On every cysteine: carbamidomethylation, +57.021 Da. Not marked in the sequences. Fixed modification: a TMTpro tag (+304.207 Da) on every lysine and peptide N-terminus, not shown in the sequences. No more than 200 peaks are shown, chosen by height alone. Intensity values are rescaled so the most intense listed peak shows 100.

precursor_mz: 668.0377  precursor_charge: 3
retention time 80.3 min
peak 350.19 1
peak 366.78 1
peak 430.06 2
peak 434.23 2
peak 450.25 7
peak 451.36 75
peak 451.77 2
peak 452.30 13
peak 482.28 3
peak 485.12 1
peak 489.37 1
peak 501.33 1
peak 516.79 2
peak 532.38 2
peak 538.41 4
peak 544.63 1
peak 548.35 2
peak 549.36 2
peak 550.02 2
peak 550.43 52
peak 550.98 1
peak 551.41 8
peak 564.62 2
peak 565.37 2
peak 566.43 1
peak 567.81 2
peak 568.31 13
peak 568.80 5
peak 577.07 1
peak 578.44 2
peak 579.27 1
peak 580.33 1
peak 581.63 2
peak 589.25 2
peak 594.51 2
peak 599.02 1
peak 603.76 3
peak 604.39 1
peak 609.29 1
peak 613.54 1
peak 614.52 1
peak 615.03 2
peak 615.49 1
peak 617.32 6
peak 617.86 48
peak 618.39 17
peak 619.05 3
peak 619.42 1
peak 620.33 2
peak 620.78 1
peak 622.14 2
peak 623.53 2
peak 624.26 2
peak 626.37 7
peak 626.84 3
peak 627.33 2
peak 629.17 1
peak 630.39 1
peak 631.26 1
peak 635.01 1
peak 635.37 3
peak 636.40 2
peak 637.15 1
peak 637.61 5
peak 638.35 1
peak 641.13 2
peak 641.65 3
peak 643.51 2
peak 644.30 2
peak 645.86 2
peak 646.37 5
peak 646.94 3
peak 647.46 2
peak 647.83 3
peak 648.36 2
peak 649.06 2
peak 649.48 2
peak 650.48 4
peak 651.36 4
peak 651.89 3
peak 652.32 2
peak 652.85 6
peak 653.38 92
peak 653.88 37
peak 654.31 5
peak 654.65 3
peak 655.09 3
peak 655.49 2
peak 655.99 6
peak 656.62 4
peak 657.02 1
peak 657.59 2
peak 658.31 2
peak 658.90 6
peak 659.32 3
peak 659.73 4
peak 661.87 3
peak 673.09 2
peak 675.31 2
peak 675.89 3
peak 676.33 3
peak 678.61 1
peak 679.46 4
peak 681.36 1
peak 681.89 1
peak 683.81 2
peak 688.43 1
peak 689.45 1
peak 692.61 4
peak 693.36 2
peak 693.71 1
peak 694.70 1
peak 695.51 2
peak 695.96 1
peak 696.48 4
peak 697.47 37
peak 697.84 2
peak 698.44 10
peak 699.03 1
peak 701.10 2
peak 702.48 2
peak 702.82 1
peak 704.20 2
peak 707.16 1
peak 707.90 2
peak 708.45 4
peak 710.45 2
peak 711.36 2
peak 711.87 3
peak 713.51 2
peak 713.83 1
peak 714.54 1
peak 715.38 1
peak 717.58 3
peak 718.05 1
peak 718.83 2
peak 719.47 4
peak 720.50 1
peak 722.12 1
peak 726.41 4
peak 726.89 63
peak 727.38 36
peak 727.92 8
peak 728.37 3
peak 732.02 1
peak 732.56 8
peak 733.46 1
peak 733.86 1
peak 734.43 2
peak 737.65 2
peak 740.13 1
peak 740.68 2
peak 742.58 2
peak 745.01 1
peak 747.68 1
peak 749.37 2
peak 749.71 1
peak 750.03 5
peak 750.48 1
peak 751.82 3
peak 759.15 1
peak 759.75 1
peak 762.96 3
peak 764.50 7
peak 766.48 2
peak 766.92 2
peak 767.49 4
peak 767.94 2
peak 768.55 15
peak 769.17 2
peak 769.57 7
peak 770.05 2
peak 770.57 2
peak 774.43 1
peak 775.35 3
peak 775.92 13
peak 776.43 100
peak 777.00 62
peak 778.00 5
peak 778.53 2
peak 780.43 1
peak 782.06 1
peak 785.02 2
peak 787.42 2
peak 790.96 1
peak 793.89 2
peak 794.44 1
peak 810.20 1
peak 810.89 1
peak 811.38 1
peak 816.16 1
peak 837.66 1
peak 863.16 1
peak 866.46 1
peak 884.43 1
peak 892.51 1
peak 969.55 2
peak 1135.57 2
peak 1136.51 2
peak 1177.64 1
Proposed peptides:
1) CLAENAGDVAFVK (confidence 99%)
Calculated monoisotopic mass: 2001.0850 Da
Cleavages seen: 8 of 12
Order not fixed by the main ion series: C1-L2, N5-D8
Identified fragments: 451.36: y1 | 550.43: y2 | 568.31: b8^2+ | 578.44: b2 | 579.27: b2 isotope | 617.86: b9^2+ | 649.48: b3 | 653.38: b10^2+ | 697.47: y3 | 726.89: b11^2+ | 768.55: y4 | 776.43: b12^2+ | 778.53: b4 | 1135.57: b8 | 1136.51: b8 isotope

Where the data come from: The sample under study is from Macaca mulatta. Sample conditions: run type: fraction series; material: seminal fluid; mixed conditions: pre-THC, moderate THC, heavy THC and post-discontinuation samples plus pooled reference. Proteolysis: trypsin. MS instrument: Orbitrap Fusion. Low-resolution MS/MS; allow 0.5 m/z on fragment masses.